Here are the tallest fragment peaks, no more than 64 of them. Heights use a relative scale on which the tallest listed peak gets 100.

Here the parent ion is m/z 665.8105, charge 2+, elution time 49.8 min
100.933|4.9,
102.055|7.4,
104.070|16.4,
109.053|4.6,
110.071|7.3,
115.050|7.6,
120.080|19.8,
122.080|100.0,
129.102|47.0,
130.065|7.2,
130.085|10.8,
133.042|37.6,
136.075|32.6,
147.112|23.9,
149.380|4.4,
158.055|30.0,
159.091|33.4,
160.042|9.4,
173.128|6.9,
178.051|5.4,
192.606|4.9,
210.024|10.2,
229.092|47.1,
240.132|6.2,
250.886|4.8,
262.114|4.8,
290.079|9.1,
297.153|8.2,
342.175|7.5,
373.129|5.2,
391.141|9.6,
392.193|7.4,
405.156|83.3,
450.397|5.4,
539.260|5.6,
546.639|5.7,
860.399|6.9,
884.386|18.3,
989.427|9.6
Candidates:
1) [Carbamyl]-NALESYAFNMK [fairly confident, 85%]
2) none of these [doubtful, 15%]
Modified residues: carbamylation on the N-terminus
Elemental formula: C58H87N15O19S
Intensity explained: 37%
Bonds covered: 6 of 10
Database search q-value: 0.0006
Residues whose order the peaks leave open: E4-A7, N9-M10
Explained peaks: 229.09 b2; 129.10 y1-H2O; 136.08 imm Y; 158.06 b1; 147.11 y1; 120.08 imm F; 130.09 y1-NH3; 989.43 y8; 342.18 b3; 392.19 y3; 102.06 imm E; 539.26 y4

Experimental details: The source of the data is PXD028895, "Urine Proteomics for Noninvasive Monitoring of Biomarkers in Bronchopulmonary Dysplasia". The sample material stems from Homo sapiens. Sample conditions: material: urine; time: within 72 hours of birth; extract: MStern Blotting tryptic digest. Protein digestion was performed with trypsin. Spectra were acquired by HCD fragmentation; the instrument was Q Exactive.